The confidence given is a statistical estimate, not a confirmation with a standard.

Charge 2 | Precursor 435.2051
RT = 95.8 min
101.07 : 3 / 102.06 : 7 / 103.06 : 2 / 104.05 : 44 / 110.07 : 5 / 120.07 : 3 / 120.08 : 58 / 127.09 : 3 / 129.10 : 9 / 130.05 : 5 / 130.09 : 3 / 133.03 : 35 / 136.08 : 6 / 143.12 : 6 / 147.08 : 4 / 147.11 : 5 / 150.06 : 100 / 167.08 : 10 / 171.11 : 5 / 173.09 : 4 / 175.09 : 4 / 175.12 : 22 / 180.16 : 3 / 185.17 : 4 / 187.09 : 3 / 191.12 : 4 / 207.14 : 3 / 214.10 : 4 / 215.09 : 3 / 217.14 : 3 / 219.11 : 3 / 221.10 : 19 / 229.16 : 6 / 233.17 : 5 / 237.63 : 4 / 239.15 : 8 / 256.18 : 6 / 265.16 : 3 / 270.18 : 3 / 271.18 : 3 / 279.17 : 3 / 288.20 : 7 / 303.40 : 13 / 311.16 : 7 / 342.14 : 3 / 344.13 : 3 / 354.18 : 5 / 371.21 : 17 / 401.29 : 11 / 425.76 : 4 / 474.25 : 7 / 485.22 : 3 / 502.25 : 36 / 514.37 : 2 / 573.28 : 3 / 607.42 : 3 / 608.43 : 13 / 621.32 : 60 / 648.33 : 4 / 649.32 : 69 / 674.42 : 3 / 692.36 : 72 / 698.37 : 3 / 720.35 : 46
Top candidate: VRDMFAM
Probability: 0.95
Modifications: none | Calculated monoisotopic mass: 868.3935 Da | Error: +2.4 ppm | Intensity explained: 67% | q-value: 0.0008 | From protein: AFG3 like matrix AAA peptidase subunit 2, isoform A (Afg3l2, Q8T4G5) | Protein positions: 409-415 | Species: Drosophila melanogaster | Precursor neutral mass: 868.396 Da | Order not shown by the fragments: V1-R2
Annotated peaks: imm M (104.05); imm F (120.08); y1 (150.06); FA-CO internal (191.12); FA internal (219.11); y2 (221.10); b2-NH3 (239.15); b2 (256.18); b3-NH3 (354.18); b3 (371.21); a4 (474.25); b4-NH3 (485.22); b4 (502.25); a5 (621.32); b5 (649.32); a6 (692.36); b6 (720.35)

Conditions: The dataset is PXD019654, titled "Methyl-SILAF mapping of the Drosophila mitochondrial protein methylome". Material from Drosophila melanogaster was analysed. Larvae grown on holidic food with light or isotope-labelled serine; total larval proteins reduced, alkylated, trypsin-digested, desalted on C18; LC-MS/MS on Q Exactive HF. Cleavage enzyme: trypsin. Fragmentation | HCD.